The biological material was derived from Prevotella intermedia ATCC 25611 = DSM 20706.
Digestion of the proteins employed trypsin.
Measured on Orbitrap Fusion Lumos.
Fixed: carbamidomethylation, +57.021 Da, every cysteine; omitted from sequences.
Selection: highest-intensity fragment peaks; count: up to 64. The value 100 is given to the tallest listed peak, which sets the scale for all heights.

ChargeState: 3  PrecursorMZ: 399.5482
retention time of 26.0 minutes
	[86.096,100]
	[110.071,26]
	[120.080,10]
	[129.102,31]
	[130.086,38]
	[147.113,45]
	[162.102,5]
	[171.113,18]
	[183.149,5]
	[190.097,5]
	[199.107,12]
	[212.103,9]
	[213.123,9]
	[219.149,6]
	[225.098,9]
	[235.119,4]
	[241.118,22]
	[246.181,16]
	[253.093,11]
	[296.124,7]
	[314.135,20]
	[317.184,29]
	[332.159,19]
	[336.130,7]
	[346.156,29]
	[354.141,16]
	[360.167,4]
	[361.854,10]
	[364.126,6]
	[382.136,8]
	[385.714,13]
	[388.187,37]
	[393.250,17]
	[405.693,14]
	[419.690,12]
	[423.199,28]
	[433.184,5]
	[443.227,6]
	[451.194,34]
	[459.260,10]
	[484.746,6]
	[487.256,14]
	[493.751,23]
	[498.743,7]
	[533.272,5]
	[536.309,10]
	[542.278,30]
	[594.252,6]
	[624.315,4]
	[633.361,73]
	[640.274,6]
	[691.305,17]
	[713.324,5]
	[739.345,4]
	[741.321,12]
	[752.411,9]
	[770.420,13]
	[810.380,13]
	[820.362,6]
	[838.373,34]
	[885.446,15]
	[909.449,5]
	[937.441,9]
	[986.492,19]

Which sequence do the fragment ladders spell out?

From precursor m/z 399.5482 and charge 3+, the neutral mass comes to 1195.623 Da.

y ladder, read from the C-terminal end, beginning with water plus a proton (19.018):
y1 147.113: +128.095 = K
y2 246.181: +99.068 = V
y3 393.250: +147.069 = F
y4 536.309: +143.059 = E(+14.02)
y5 633.361: +97.052 = P
y6 770.420: +137.059 = H
y7 885.446: +115.026 = D
y8 986.492: +101.046 = T
The gap from the last y ion to the whole peptide (MH+) is 210.14, which corresponds to a gap (could be L/I + P, in either order)

Together the steps give <gap 210.14>TDHPE[+14.0157]FVK, with each open stretch written as its mass.

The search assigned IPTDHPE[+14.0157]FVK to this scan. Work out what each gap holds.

The gap of 210.14 is IP, calculated 210.137.
Whole peptide: calculated 1195.624 Da, measured 1195.623.

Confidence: probable, 90%
Peak identities:
86.096	L/I immonium
110.071	H immonium
120.080	F immonium
129.102	y1-H2O
130.086	y1-NH3
147.113	y1
171.113	PT-CO internal
183.149	a2
199.107	PT internal
213.123	PE[+14.0157]-CO internal
225.098	DH-CO internal
235.119	HP internal
241.118	PE[+14.0157] internal
246.181	y2
253.093	DH internal
296.124	PTD-H2O internal
314.135	PTD internal
317.184	y5++
336.130	TDH-H2O internal
354.141	TDH internal
361.854	y9+++
385.714	y6++
388.187	PE[+14.0157]F internal
393.250	y3
443.227	y7++
451.194	PTDH internal
484.746	y8-H2O++
487.256	PE[+14.0157]FV internal
493.751	y8++
533.272	y9-H2O++
536.309	y4
542.278	y9++
633.361	y5
691.305	PTDHPE[+14.0157] internal
752.411	y6-H2O
770.420	y6
885.446	y7
986.492	y8